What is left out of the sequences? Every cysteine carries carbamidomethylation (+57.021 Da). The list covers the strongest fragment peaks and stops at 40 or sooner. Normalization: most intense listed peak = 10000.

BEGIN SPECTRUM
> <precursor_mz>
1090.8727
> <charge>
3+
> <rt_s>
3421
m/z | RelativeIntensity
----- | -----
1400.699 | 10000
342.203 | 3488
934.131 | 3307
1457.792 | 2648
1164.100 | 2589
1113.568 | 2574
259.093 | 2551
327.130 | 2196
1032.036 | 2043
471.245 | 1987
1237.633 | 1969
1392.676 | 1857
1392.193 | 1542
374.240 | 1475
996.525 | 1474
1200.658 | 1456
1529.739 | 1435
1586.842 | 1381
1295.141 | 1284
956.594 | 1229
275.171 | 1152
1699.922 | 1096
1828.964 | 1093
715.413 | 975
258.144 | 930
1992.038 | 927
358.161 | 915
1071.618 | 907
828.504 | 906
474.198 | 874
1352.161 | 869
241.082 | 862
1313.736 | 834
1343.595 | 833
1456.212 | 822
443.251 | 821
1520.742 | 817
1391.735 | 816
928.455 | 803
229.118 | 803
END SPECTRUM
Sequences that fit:
1. LVEEPNDFTYAYELEGSIEDKLNNIVQK, 99%
Elemental formula: C146H224N34O51 | Theoretical neutral mass: 3269.5980 Da | Share of listed intensity explained: 86% | Bond coverage: 22 of 27 | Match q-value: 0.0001 | Measured neutral mass: 3269.596 Da | Residues the ladder does not order: L1-V2, G16-S17, N23-I25, Q27-K28
Ions assigned: 275.171 (y2), 374.240 (y3), 715.413 (y6), 828.504 (y7), 956.594 (y8), 1071.618 (y9), 1200.658 (y10), 1313.736 (y11), 1457.792 (y13), 1586.842 (y14), 1699.922 (y15), 1828.964 (y16), 1992.038 (y17), 996.525 (y17^2), 1032.036 (y18^2), 1113.568 (y19^2), 1164.100 (y20^2), 1237.633 (y21^2), 1295.141 (y22^2), 1352.161 (y23^2), 1400.699 (y24^2), 1529.739 (y26^2), 342.203 (b3), 471.245 (b4), 258.144 (y2-17), 1456.212 (y25-18^2), 1520.742 (y26-18^2), 443.251 (a4), 229.118 (internal VE), 241.082 (internal EE-18), 259.093 (internal EE), 327.130 (internal PND), 358.161 (internal VEE), 474.198 (internal PNDF)

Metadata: Digested with trypsin.